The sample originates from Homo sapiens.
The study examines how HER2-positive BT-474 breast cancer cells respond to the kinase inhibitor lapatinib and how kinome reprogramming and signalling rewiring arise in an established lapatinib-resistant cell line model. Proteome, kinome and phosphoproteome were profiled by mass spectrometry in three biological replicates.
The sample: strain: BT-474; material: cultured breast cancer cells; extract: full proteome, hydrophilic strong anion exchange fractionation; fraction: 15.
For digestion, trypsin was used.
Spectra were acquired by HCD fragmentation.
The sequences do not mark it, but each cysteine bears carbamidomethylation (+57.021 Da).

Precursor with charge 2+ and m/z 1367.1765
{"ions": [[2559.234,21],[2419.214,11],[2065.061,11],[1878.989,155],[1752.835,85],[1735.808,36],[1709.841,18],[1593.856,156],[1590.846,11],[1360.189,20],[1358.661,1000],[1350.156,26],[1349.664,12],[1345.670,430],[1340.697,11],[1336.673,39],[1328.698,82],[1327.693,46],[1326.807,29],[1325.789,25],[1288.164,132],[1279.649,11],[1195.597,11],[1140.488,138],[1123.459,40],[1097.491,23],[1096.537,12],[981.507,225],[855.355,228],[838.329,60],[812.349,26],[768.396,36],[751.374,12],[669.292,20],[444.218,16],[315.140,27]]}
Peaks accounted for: y4 = 444.218, y7 +PQV = 768.396, y9 +NV = 981.507, y10 +D = 1096.537, y11 +V = 1195.597, y15 = 1593.856, y18 +GID = 1878.989, y20 +AD = 2065.061, y23 +PQE = 2419.214, y24++ +R = 1288.164, b2 +[Carbamyl]-DR = 315.140, b5 +PQE = 669.292, b7 +AD = 855.355, b10 +GID = 1140.488, b16 = 1752.835, b24 = 2559.234, y7-NH3 = 751.374, y24-NH3++ = 1279.649, b7-NH3 = 838.329, b10-NH3 = 1123.459, b16-NH3 = 1735.808, p-NH3++ = 1358.661
Possible peptides:
1) [Carbamyl]-DRPQEADGIDSVIVVDNVPQVGPDR | 0.90
Mods: carbamylation on the N-terminus
Chemical formula: C114H185N35O43
Precursor error: +0.7 ppm
Explained intensity: 75%
Cleavages seen: 11 of 24
From protein: Eukaryotic translation initiation factor 3 subunit B (EIF3B, P55884)
Location: 175-199
Precursor neutral mass: 2732.338 Da